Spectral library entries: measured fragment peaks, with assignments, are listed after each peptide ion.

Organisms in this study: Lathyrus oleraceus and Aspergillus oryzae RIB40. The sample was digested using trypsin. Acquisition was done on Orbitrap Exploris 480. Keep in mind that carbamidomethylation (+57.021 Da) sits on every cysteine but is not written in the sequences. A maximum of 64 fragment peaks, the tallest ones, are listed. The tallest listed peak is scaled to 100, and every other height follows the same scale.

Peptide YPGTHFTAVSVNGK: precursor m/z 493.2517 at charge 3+
120.081	32	immonium F
129.103	18	y1-H2O
130.087	10	y1-NH3
133.061	6	?
136.076	100	immonium Y
143.118	4	?
147.045	10	?
147.113	20	y1
157.134	6	?
204.135	16	y2
209.139	9	?
231.099	5	?
233.097	5	?
233.129	5	a2
237.136	10	?
244.095	12	?
249.160	8	?
250.119	7	?
251.068	4	?
256.203	4	?
263.141	18	?
285.028	6	?
285.132	5	?
293.151	4	?
301.149	5	y3-NH3
318.179	10	y3
321.160	4	?
325.108	4	?
331.035	10	?
356.677	6	?
363.143	4	?
365.196	5	?
376.630	8	?
378.132	7	?
382.649	5	?
389.642	6	?
391.657	4	?
393.188	11	PGTH internal
398.646	6	?
438.900	8	y13 3+
439.658	4	?
449.228	4	?
462.677	5	?
466.245	5	?
504.279	19	y5
556.256	5	b5
558.305	12	?
586.167	5	?
587.175	6	?
603.350	11	y6
609.327	6	y12 2+
648.843	6	y13-H2O 2+
657.357	7	y7-NH3
657.849	18	y13 2+
674.387	9	y7
678.883	7	?
727.407	6	?
750.375	12	?
775.438	14	y8
776.421	5	?
794.416	7	?
800.412	6	?
849.450	6	?
922.499	6	y9
Probability correct: 99%

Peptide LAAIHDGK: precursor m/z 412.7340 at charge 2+
120.081	12	?
129.102	12	y1-H2O
146.061	15	?
157.134	66	a2
174.055	12	?
185.129	100	b2
204.135	25	y2
211.143	14	?
229.155	29	?
253.094	30	HD internal
256.167	17	b3
281.103	11	?
287.299	11	?
301.142	13	?
320.673	14	y6 2+
332.915	12	?
356.193	18	y7 2+
395.180	13	?
456.223	43	y4
520.318	20	?
640.342	60	y6
711.377	62	y7
Probability correct: 98%

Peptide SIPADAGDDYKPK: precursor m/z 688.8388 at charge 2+
120.081	5	?
126.056	6	?
129.103	7	y1-H2O
136.076	5	immonium Y
138.055	6	?
141.104	7	PA-CO internal
169.098	15	PA internal
173.128	33	a2
174.160	4	?
201.123	7	b2
244.166	16	y2
284.123	14	PAD internal
355.165	8	PADA internal
366.835	4	?
479.691	4	?
504.744	4	?
535.315	7	?
588.781	100	y11 2+
615.873	4	?
642.233	8	?
822.402	12	y7
893.439	12	y8
933.393	12	?
1008.475	19	y9
1079.500	12	y10
1080.518	7	?
1176.554	20	y11
Probability correct: 99%

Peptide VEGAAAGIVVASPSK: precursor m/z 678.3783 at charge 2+
120.081	6	?
129.066	6	GA internal
129.102	6	y1-H2O
130.065	7	?
130.086	6	y1-NH3
132.081	9	?
136.076	18	?
143.118	5	?
147.114	6	y1
159.092	7	?
183.113	5	?
187.087	10	?
200.103	12	GAA internal
201.124	91	a2
212.102	5	?
229.118	69	b2
240.098	5	EGA-H2O internal
246.124	29	?
255.134	7	?
258.109	17	EGA internal
261.155	6	?
271.141	7	GAAA internal
274.119	18	?
283.140	7	?
286.140	59	b3
311.136	16	?
313.187	6	y3-H2O
328.161	6	?
329.139	16	?
329.188	15	?
331.198	49	y3
357.176	21	b4
382.172	7	?
383.192	12	?
390.197	7	?
399.198	7	?
400.178	7	?
400.228	7	?
413.252	6	?
418.230	34	y4
428.217	10	b5
439.193	5	?
441.245	6	?
471.259	7	y5-H2O
489.266	30	y5
499.252	6	b6
553.260	12	?
556.272	5	b7
588.338	32	y6
669.377	12	precursor-H2O 2+
687.405	51	y7
707.345	7	?
797.391	22	?
800.492	13	y8
857.509	100	y9
896.409	8	?
928.548	85	y10
999.586	82	y11
1025.460	6	?
1070.619	11	y12
1071.636	6	?
1082.464	36	?
1127.643	94	y13
1256.693	13	y14
Probability correct: 99%

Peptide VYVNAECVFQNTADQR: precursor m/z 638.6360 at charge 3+
120.081	100	immonium F
129.102	13	?
132.527	11	?
133.044	12	immonium C(cam)
136.076	41	immonium Y
171.800	12	?
174.437	11	?
175.120	11	y1
235.145	40	a2
251.069	26	?
263.140	36	b2
287.200	12	?
303.177	59	y2
308.325	13	?
489.236	17	y4
590.295	25	y5
676.333	12	b6
686.310	17	y6-H2O
687.315	18	y6-NH3
703.329	34	?
704.332	61	y6
814.393	14	y7-H2O
815.369	19	y7-NH3
816.408	24	?
832.400	41	y7
962.446	13	y8-NH3
979.471	37	y8
1829.525	14	?
Probability correct: 90%